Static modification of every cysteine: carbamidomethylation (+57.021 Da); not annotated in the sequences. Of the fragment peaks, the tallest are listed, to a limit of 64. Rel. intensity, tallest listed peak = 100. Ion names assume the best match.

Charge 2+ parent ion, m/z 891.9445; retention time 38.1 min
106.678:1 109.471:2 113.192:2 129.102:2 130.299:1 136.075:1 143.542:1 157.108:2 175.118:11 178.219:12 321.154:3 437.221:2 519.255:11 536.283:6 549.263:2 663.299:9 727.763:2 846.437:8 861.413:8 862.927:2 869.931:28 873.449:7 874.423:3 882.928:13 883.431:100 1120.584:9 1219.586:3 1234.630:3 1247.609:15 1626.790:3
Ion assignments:
175.118: y(1) +R
536.283: y(4) +PTY
1120.584: y(9)
1234.630: y(10) +N
1626.790: y(13) +MFN
549.263: b(4)
663.299: b(5) +N
873.449: b(7) +PI
437.221: b(7)^2+
1247.609: b(10) +CTL
157.108: y(1)-H2O
321.154: y(2)-NH3
519.255: y(4)-NH3
882.928: precursor-H2O^2+
883.431: precursor-NH3^2+
136.075: Y immonium
Ranking:
- RMFNNPICTLPTYR - fairly confident
Mods: only the fixed ones
Molecular formula: C78H123N23O21S2
Calculated mass: 1781.8705 Da
Share of listed intensity explained: 72%
Backbone bonds with an ion: 6 of 13
Order not shown by the fragments: M2-N4, P6-I7, C8-L10, P11-Y13

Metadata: The sample: run type: standard; material: synthetic tryptic peptide pool. Mass spectrometer: Orbitrap Fusion ETD. Fragmentation method: HCD. Source: synthetic peptides.